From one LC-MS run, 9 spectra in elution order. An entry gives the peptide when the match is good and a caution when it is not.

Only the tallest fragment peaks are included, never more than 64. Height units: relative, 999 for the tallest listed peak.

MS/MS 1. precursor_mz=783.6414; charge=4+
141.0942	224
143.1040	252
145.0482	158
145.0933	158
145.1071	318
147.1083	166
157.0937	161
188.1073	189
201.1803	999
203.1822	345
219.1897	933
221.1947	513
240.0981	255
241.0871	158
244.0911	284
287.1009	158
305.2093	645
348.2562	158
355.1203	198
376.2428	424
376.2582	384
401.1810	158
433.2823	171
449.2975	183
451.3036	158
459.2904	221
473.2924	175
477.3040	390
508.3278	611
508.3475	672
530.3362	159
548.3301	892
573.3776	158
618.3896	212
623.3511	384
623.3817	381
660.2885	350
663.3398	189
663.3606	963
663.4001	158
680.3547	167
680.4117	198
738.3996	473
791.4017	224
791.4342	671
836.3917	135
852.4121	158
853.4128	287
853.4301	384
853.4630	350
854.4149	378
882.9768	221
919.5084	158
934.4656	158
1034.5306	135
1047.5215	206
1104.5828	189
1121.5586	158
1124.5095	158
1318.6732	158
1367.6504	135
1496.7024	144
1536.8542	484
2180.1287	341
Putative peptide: [+304.2054]-ATADQQQGK[+304.2054]VEENDGVDDDGK[+304.2054], confident
Elemental formula: C108[13C]21H211N36[15N]3O50; Calculated monoisotopic mass: 3130.5783 Da; Explained intensity: 40%; Bonds covered: 12 of 20; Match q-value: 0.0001; Residues the ladder does not order: G8-K9, V10-E11, E12-G15, G20-K21
Explained peaks: 305.2093 is intact tag, 348.2562 is a1, 376.2428 is b1, 449.2975 is a2, 459.2904 is b2-H2O, 477.3040 is b2, 508.3475 is y2, 548.3301 is b3, 618.3896 is internal QGK[+304.2054], 663.3606 is b4, 738.3996 is y4, 791.4342 is b5, 836.3917 is y5-NH3, 853.4128 is y5, 882.9768 is b11^2, 934.4656 is y6-H2O, 1034.5306 is y14-NH3^2, 1047.5215 is b7, 1536.8542 is b9, 2180.1287 is b15

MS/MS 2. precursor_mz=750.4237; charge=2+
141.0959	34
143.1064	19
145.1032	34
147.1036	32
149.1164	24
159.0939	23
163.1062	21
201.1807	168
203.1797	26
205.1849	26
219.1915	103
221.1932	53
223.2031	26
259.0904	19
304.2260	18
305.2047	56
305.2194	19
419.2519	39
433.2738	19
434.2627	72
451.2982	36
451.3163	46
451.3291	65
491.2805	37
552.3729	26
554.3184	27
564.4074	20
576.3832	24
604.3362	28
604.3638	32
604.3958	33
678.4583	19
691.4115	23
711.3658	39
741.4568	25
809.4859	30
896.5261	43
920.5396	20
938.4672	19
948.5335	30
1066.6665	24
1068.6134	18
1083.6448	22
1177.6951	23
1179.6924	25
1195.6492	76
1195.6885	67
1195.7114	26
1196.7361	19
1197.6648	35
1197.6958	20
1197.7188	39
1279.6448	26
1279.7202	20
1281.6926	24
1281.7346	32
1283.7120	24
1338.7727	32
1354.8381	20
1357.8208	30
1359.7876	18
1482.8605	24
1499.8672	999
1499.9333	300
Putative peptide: [+304.2054]-EGISWATK[+304.2054], fairly confident
Elemental formula: C54[13C]14H110N16[15N]2O19; Calculated monoisotopic mass: 1498.8605 Da; Explained intensity: 11%; Bonds covered: 6 of 7; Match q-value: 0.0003; Residues the ladder does not order: W5-A6
Explained peaks: 159.0939 is imm W, 434.2627 is b1, 451.3163 is y1, 491.2805 is b2, 552.3729 is y2, 604.3638 is b3, 691.4115 is b4, 809.4859 is y4, 896.5261 is y5, 948.5335 is b6

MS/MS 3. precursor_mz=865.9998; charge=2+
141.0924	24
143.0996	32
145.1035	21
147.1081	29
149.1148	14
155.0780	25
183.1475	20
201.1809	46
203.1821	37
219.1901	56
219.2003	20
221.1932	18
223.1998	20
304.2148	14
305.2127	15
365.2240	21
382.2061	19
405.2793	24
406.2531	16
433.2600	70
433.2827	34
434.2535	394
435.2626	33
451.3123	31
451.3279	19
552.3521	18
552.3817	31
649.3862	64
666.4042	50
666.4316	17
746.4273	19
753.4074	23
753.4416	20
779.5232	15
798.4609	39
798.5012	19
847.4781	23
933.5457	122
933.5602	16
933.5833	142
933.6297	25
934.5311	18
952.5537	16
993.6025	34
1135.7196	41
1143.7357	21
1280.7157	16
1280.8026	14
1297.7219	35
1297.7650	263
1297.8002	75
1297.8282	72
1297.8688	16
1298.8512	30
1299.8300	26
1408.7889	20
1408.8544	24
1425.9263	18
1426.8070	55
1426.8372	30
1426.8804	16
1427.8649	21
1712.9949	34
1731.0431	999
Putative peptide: [+304.2054]-EPGPLPGINTK[+304.2054], confident
Elemental formula: C64[13C]14H131N19[15N]2O22; Calculated monoisotopic mass: 1730.0188 Da; Explained intensity: 27%; Bonds covered: 5 of 10; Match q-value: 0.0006; Residues the ladder does not order: P2-L5, P6-I8
Explained peaks: 305.2127 is intact tag, 382.2061 is internal PGIN, 406.2531 is a1, 434.2535 is b1, 451.3123 is y1, 552.3521 is y2, 649.3862 is y10^2, 666.4042 is y3, 798.4609 is b5, 933.5602 is y6, 934.5311 is b7-H2O, 1280.7157 is b10, 1297.7650 is y10

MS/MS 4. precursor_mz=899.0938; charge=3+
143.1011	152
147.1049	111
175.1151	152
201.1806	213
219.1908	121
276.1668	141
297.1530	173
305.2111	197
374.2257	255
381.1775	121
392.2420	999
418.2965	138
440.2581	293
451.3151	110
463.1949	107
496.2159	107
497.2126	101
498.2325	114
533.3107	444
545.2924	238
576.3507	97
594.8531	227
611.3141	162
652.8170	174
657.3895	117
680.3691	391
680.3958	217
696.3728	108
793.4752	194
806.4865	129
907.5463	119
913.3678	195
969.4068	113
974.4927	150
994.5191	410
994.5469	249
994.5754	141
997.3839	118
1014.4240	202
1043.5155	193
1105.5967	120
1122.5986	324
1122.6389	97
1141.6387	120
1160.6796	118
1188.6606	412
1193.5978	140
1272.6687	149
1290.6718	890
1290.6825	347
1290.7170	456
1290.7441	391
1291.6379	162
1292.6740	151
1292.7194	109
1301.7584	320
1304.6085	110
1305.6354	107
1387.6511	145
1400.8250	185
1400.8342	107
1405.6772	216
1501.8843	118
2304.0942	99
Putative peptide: [+304.2054]-SPPADDSSNETPAQSNIFGSITR, fairly confident
Elemental formula: C106[13C]7H179N32[15N]O43; Calculated monoisotopic mass: 2694.3040 Da; Explained intensity: 35%; Bonds covered: 11 of 22; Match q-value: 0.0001; Residues the ladder does not order: P2-A4, D5-S7, S8-E10, P12-A13, S15-N16, G19-I21, T22-R23
Explained peaks: 276.1668 is y2, 381.1775 is internal PPAD, 392.2420 is b1, 498.2325 is internal PAQSN, 533.3107 is y5, 611.3141 is internal PAQSNI, 657.3895 is b4, 680.3691 is y6, 696.3728 is y13^2, 793.4752 is y7, 974.4927 is b7, 994.5191 is y9, 1043.5155 is b8-H2O, 1122.5986 is y10, 1272.6687 is y12-H2O, 1290.6825 is y12, 1304.6085 is b10, 1387.6511 is b11-H2O, 2304.0942 is y22

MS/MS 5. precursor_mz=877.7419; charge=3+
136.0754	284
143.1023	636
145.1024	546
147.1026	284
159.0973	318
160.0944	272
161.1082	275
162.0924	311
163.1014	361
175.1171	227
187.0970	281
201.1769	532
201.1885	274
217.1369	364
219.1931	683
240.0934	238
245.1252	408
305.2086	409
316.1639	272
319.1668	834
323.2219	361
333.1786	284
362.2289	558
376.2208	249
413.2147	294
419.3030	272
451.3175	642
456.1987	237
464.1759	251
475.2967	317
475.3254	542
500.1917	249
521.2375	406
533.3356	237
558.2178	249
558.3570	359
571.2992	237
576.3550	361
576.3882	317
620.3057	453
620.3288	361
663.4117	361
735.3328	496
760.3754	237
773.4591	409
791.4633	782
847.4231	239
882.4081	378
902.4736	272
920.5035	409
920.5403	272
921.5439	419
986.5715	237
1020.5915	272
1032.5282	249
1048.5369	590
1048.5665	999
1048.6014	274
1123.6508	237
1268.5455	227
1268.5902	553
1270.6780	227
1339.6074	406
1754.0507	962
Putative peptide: [+304.2054]-GLTSQEQPFASANNFDVSDSGR, confident
Elemental formula: C104[13C]7H171N32[15N]O41; Calculated monoisotopic mass: 2630.2515 Da; Explained intensity: 35%; Bonds covered: 15 of 21; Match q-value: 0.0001; Residues the ladder does not order: P8-F9, S11-N14, S18-D19, S20-G21
Explained peaks: 175.1171 is y1, 319.1668 is y3, 362.2289 is b1, 475.3254 is b2, 521.2375 is y5, 558.3570 is b3-H2O, 576.3550 is b3, 620.3057 is y6, 663.4117 is b4, 735.3328 is y7, 773.4591 is b5-H2O, 791.4633 is b5, 882.4081 is y8, 902.4736 is b6-H2O, 920.5035 is b6, 1048.5665 is b7, 1268.5455 is y12, 1339.6074 is y13

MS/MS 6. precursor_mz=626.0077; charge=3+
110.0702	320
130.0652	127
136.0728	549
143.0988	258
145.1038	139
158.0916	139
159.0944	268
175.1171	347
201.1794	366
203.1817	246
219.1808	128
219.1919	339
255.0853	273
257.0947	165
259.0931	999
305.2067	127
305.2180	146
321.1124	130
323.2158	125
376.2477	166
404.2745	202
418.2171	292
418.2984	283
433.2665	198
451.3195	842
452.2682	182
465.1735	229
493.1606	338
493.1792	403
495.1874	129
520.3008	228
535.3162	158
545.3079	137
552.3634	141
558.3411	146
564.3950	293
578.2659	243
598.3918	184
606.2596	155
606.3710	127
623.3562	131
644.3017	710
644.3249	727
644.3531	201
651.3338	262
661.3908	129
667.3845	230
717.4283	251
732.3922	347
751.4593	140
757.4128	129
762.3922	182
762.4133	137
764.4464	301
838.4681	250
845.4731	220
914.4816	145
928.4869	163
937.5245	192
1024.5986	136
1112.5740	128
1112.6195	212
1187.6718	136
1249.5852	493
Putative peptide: [+304.2054]-GASMLPSPVAQMGGLR, fairly confident
Elemental formula: C73[13C]7H138N23[15N]O23S2; Calculated monoisotopic mass: 1875.0013 Da; Explained intensity: 16%; Bonds covered: 7 of 15; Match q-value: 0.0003; Residues the ladder does not order: G1-A2, P6-S7, P8-V9, A10-L15
Explained peaks: 158.0916 is y1-NH3, 175.1171 is y1, 305.2067 is intact tag, 433.2665 is b2, 520.3008 is b3, 644.3249 is y6-NH3, 651.3338 is b4, 732.3922 is y7, 928.4869 is y9, 1112.5740 is y11

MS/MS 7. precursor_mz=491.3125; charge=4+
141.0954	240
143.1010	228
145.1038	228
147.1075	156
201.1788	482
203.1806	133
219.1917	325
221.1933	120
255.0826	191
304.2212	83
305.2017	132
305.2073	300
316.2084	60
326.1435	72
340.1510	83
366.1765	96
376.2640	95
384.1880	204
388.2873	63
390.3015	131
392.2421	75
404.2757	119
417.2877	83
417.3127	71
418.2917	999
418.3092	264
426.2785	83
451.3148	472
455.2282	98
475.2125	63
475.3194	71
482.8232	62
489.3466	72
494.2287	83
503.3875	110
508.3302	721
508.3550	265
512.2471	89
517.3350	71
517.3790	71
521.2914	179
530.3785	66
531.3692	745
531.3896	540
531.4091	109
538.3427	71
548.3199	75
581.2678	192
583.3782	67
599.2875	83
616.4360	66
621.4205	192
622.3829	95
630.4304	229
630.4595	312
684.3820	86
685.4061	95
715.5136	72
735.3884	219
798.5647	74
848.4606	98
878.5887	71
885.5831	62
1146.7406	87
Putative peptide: [+304.2054]-LLVPASQAGSLIGK[+304.2054], tentative; alternatively [+304.2054]-ILVPASQAGSLIGK[+304.2054], tentative
Explained peaks (first sequence): 384.1880 is internal PASQ, 390.3015 is a1, 418.2917 is b1, 451.3148 is y1, 503.3875 is a2, 508.3302 is y2, 512.2471 is internal PASQAG, 531.3896 is b2, 621.4205 is y3, 630.4595 is b3, 885.5831 is b6

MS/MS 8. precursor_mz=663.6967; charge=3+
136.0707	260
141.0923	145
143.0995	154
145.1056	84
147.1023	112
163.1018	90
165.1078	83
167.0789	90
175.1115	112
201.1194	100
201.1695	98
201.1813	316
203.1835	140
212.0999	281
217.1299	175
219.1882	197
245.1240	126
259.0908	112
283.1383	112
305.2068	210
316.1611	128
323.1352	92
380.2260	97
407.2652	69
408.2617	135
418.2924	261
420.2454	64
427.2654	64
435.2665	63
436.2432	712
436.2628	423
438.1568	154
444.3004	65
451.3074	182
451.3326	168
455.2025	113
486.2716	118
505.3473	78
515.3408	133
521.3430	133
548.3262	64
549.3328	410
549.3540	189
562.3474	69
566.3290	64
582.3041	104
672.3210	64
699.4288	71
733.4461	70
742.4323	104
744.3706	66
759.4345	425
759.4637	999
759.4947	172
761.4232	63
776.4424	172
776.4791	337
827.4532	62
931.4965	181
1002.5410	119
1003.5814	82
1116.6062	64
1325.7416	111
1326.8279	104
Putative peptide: [+304.2054]-MLINPNAGDPFALGVR, fairly confident
Elemental formula: C82[13C]7H145N24[15N]O24S; Calculated monoisotopic mass: 1988.0820 Da; Explained intensity: 31%; Bonds covered: 6 of 15; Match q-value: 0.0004; Residues the ladder does not order: M1-L2, I3-N4, P5-N6, G8-D9, P10-A12, L13-R16
Explained peaks: 380.2260 is y7^2, 408.2617 is a1, 427.2654 is y4-NH3, 444.3004 is y4, 486.2716 is internal PFALG, 521.3430 is a2, 549.3328 is b2, 742.4323 is y7-NH3, 759.4345 is b4-NH3, 759.4637 is y7, 776.4791 is b4, 931.4965 is y9, 1002.5410 is y10

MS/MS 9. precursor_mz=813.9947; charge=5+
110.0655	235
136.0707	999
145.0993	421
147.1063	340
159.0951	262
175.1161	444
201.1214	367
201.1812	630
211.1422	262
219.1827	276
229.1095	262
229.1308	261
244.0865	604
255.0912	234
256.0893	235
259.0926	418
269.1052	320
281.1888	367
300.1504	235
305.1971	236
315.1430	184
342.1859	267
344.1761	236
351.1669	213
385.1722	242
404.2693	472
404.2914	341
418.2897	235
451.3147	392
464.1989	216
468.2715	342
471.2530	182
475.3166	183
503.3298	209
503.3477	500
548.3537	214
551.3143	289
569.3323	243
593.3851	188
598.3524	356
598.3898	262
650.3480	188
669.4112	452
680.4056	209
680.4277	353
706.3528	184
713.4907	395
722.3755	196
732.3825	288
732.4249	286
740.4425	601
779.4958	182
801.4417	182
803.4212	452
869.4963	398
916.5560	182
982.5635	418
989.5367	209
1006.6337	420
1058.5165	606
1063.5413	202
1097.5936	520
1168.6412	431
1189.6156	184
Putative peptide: [+304.2054]-YTYAGESLQASVQDLADQVYDYAYMHVSAAK[+304.2054], fairly confident
Elemental formula: C168[13C]14H273N43[15N]2O58S; Calculated monoisotopic mass: 4064.9927 Da; Explained intensity: 18%; Bonds covered: 10 of 30; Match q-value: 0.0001; Residues the ladder does not order: G5-L8, Q9-M25
Explained peaks: 451.3147 is y1, 468.2715 is b1, 551.3143 is b2-H2O, 569.3323 is b2, 593.3851 is y3, 680.4277 is y4, 732.3825 is b3, 779.4958 is y5, 803.4212 is b4, 916.5560 is y6, 1058.5165 is b7-H2O, 1189.6156 is b8

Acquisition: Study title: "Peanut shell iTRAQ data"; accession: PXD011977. Source species: Arachis hypogaea. Digestion: trypsin. Instrument | TripleTOF 5600.